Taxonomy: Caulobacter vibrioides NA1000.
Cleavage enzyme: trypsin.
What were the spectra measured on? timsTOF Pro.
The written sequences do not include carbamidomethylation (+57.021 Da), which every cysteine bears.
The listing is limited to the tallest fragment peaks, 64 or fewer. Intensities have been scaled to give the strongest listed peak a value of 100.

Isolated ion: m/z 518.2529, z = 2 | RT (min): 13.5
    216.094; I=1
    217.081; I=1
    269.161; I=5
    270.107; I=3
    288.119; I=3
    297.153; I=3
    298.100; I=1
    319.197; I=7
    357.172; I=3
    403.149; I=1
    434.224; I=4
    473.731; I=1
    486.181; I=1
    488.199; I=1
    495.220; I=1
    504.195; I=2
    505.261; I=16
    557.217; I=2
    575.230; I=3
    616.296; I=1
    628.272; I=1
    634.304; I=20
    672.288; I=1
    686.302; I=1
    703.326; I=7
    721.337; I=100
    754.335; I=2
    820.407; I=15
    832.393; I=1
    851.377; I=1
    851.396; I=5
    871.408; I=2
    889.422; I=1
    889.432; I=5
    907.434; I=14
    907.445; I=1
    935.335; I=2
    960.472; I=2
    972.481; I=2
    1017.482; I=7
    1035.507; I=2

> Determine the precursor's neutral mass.
A neutral mass of 1034.491 Da follows from (m/z − 1.00728) × 2.

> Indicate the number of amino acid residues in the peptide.
11 residues in total.

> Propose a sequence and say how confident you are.
* GASVSEADTAK (99%)

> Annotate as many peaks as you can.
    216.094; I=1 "unassigned"
    217.081; I=1 "int. SE"
    269.161; I=5 "unassigned"
    270.107; I=3 "int. SEA-H2O"
    288.119; I=3 "int. SEA"
    297.153; I=3 "b(4)-H2O"
    298.100; I=1 "unassigned"
    319.197; I=7 "y(3)"
    357.172; I=3 "unassigned"
    403.149; I=1 "int. SEAD"
    434.224; I=4 "y(4)"
    473.731; I=1 "unassigned"
    486.181; I=1 "unassigned"
    488.199; I=1 "unassigned"
    495.220; I=1 "unassigned"
    504.195; I=2 "unassigned"
    505.261; I=16 "y(5)"
    557.217; I=2 "unassigned"
    575.230; I=3 "unassigned"
    616.296; I=1 "y(6)-H2O"
    628.272; I=1 "unassigned"
    634.304; I=20 "y(6)"
    672.288; I=1 "unassigned"
    686.302; I=1 "unassigned"
    703.326; I=7 "y(7)-H2O"
    721.337; I=100 "y(7)"
    754.335; I=2 "unassigned"
    820.407; I=15 "y(8)"
    832.393; I=1 "unassigned"
    851.377; I=1 "unassigned"
    851.396; I=5 "unassigned"
    871.408; I=2 "unassigned"
    889.422; I=1 "y(9)-H2O"
    889.432; I=5 "unassigned"
    907.434; I=14 "y(9)"
    907.445; I=1 "unassigned"
    935.335; I=2 "unassigned"
    960.472; I=2 "y(10)-H2O"
    972.481; I=2 "unassigned"
    1017.482; I=7 "unassigned"
    1035.507; I=2 "unassigned"